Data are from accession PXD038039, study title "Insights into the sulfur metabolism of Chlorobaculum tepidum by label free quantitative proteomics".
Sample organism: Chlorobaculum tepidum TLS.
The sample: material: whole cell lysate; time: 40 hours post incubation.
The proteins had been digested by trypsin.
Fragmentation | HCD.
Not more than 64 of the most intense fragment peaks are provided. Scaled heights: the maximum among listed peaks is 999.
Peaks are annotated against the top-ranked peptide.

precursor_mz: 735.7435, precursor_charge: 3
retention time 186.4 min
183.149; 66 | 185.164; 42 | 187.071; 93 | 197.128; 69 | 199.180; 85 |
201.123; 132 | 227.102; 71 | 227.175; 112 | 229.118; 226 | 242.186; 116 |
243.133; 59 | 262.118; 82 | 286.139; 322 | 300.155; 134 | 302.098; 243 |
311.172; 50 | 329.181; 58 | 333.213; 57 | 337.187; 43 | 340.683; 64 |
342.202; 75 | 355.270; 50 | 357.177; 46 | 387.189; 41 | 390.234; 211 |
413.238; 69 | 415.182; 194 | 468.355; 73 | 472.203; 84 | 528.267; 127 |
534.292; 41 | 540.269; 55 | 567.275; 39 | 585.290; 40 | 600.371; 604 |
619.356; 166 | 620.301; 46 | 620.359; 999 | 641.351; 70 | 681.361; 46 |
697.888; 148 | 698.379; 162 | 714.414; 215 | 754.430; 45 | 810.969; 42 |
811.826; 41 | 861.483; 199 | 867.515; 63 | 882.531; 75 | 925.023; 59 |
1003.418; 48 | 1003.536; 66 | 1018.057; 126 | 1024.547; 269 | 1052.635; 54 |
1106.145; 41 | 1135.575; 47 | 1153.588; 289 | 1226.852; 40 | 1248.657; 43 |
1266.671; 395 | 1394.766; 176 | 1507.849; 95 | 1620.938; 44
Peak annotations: 333.21 [y3] | 390.23 [y4] | 600.37 [y6] | 714.41 [y7] | 861.48 [y8] | 1024.55 [y9] | 1153.59 [y10] | 1266.67 [y11] | 1394.77 [y12] | 697.89 [y12++] | 1507.85 [y13] | 754.43 [y13++] | 1620.94 [y14] | 810.97 [y14++] | 867.52 [y15++] | 925.02 [y16++] | 1018.06 [y18++] | 286.14 [b3] | 357.18 [b4] | 472.20 [b5] | 585.29 [b6] | 1052.64 [b10] | 1135.58 [y10-H2O] | 1248.66 [y11-H2O] | 567.28 [b6-H2O] | 329.18 [a4] | 187.07 [int. DA] | 199.18 [int. IL-CO] | 201.12 [int. LD-CO] | 227.18 [int. IL] | 229.12 [int. LD] | 242.19 [int. LK] | 243.13 [int. LE] | 262.12 [int. FN] | 300.16 [int. LDA] | 302.10 [int. DAD] | 342.20 [int. DIL] | 355.27 [int. LLK] | 413.24 [int. ADIL] | 415.18 [int. LDAD] | 468.36 [int. ILLK] | 534.29 [int. KLEY]
Best hit: GLDADILLKLEYFNPLGSVK (prob. 0.99)
Modified residues: none
Elemental formula: C103H165N23O30
Monoisotopic mass: 2204.2093 Da
Precursor mass error: -0.3 ppm
Share of listed intensity explained: 70%
Bonds covered: 15 of 19
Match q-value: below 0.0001
From protein: cysteine synthase (cysK, Q8KEI9)
Organism: Chlorobaculum tepidum
Observed mass: 2204.209 Da
Residues the ladder does not order: G1-L2, P15-L16, S18-K20